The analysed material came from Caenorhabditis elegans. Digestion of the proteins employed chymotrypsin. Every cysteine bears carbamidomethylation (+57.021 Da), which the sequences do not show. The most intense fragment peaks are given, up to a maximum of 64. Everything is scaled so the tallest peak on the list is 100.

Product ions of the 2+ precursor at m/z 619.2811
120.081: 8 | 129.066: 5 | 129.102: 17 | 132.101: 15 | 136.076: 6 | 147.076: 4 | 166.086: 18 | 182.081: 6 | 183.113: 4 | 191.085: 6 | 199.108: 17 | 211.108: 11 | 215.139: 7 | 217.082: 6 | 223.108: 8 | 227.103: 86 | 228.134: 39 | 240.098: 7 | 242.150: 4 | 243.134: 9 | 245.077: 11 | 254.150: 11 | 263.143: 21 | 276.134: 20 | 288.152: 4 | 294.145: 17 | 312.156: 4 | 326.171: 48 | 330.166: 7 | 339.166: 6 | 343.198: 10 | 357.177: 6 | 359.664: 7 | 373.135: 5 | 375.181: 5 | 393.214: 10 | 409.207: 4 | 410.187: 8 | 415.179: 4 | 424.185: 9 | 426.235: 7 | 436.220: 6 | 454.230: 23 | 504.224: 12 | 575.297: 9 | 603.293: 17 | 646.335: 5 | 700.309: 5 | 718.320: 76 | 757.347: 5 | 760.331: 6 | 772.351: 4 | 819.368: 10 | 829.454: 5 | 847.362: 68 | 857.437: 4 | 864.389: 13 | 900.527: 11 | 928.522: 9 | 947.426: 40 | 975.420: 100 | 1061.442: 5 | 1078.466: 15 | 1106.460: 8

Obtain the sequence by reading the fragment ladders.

For precursor m/z 619.2811 and charge 2+: neutral mass 1236.548 Da.

The b ions, taken from the N-terminus, build up from a proton (1.007):
b(n) 375.181: +374.174 = an unassigned stretch
b(n) 504.224: +129.043 = E
b(n) 603.293: +99.069 = V
b(n) 718.320: +115.027 = D
b(n) 847.362: +129.042 = E
b(n) 975.420: +128.058 = Q
b(n) 1106.460: +131.040 = M
Delta mass, final b ion to full peptide (MH+ minus water): 113.08 = L/I

Sequence with mass gaps: [374.174]EVDEQML. Each L may be isoleucine.

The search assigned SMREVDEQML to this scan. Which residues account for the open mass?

374.174: SMR, 374.174 by calculation
Total: 1236.548 Da calculated, 1236.548 Da from the precursor.

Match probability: 99%
Annotation:
y1+	132.101
a2+	191.085
y2+	263.143
b6++	359.664
DEQ internal	373.135
b3+	375.181
b7-H2O++	415.179
b7++	424.185
b4+	504.224
a5+	575.297
b5+	603.293
b6-H2O+	700.309
b6+	718.320
a7+	819.368
b7+	847.362
a8+	947.426
b8+	975.420
a9+	1078.466
b9+	1106.460